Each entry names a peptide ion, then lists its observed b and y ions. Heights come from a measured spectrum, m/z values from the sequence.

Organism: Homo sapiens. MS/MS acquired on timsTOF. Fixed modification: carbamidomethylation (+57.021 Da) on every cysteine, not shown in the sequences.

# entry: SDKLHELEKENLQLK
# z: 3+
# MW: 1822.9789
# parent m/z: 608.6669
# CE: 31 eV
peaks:
260.1969   49 = y2
444.2453   52 = b4
501.3395   36 = y4
540.7878   96 = b9^2
557.8270   46 = y9^2
581.3042   63 = b5
615.3824   28 = y5
622.3483   75 = y10^2
690.8777   100 = y11^2
710.3468   31 = b6
744.4250   65 = y6
747.4197   81 = y12^2
782.9019   39 = b13^2
811.4672   37 = y13^2
872.5200   33 = y7
952.4734   34 = b8
1001.5626   37 = y8
1080.5684   23 = b9
1243.6892   44 = y10

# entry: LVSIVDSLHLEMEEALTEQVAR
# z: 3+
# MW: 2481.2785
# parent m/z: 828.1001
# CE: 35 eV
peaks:
300.1918   46 = b3
345.2245   39 = y3
413.2758   29 = b4
473.2831   30 = y4
508.7722   62 = y9^2
512.3442   68 = b5
602.3256   43 = y5
703.3734   38 = y6
714.4033   36 = b7
733.8816   52 = b13^2
798.4029   65 = b14^2
816.4574   83 = y7
828.4065   100 = y14^2
833.9214   64 = b15^2
887.4945   15 = y8
1016.5371   60 = y9
1035.5122   79 = y18^2
1135.5703   62 = y20^2
1206.6729   22 = b11
1337.7134   7 = b12
1466.7560   34 = b13

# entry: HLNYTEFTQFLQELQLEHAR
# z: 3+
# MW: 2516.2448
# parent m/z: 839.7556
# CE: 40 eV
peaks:
246.1561   48 = y2
365.1932   72 = b3
383.2150   61 = y3
453.2112   63 = b7^2
503.7351   74 = b8^2
512.2576   35 = y4
528.2565   73 = b4
562.2964   75 = y9^2
567.7643   69 = b9^2
625.3416   79 = y5
629.3042   59 = b5
641.2986   46 = b10^2
692.3726   67 = y11^2
697.8406   48 = b11^2
753.4002   100 = y6
756.4019   62 = y12^2
758.3468   52 = b6
826.3912   75 = b13^2
866.4843   62 = y7
905.4152   44 = b7
946.9625   8 = b15^2
995.5051   77 = y16^2
995.5269   40 = y8
1006.4629   36 = b8
1123.5854   47 = y9
1134.0582   34 = y18^2
1134.5215   48 = b9
1136.5553   41 = b18^2
1236.6696   21 = y10
1281.5898   21 = b10
1394.6740   21 = b11

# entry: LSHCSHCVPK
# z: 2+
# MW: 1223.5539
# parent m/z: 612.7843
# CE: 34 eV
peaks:
498.2129   88 = b4
640.3235   100 = y5
722.3039   42 = b6
727.3556   17 = y6
882.3345   46 = b7
887.3862   50 = y7
981.4030   11 = b8

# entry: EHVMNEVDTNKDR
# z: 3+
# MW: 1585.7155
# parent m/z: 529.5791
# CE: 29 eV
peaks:
366.1772   63 = b3
418.2408   60 = y3
488.7383   100 = y8^2
497.2177   20 = b4
545.7598   42 = y9^2
611.2606   44 = b5
611.2800   55 = y10^2
633.3315   15 = y5
740.3032   25 = b6
748.3584   32 = y6
847.4268   38 = y7
1090.5123   26 = y9

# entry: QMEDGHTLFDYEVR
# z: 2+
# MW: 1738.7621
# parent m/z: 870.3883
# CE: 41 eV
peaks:
389.1489   28 = b3
504.1759   58 = b4
561.1973   57 = b5
566.2933   54 = y4
681.3203   86 = y5
698.2562   41 = b6
799.3040   78 = b7
828.3887   100 = y6
912.3880   49 = b8
941.4727   55 = y7
1042.5204   49 = y8
1059.4564   64 = b9
1236.6007   29 = y10
1351.6277   49 = y11